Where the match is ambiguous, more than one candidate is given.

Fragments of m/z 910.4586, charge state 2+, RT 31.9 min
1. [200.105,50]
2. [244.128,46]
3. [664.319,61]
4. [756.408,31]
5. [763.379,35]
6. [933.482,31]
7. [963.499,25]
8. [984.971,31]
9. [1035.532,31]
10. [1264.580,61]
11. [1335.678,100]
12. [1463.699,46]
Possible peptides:
1. AATIQATEDGVVWAMTR [high, 90%]
Mods: none
Chemical formula: C78H126N22O26S
Calculated monoisotopic mass: 1818.8934 Da
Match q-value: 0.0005
From protein: cAMP-dependent protein kinase type II regulatory subunit (T265_12640, A0A075AJF8)
Residues: 200-216
Protein's organism: Opisthorchis viverrini
Precursor neutral mass: 1818.903 Da
Order taken from the database: A1-T3, T7-V11, W13-R17
Fragment ions:
664.319	y5
763.379	y6
1264.580	y11
1335.678	y12
1463.699	y13
244.128	b3
200.105	internal QA

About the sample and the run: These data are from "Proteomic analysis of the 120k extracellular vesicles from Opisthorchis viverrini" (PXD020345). Derived from Opisthorchis viverrini. Sample details: material: 120k extracellular vesicles from adult worm excretory/secretory products; medium: RPMI 1640 with 1% glucose; extract: intravesicular cargo proteins (sonication release); fraction: gel slice 3. Digested with trypsin. Data were collected on TripleTOF 6600.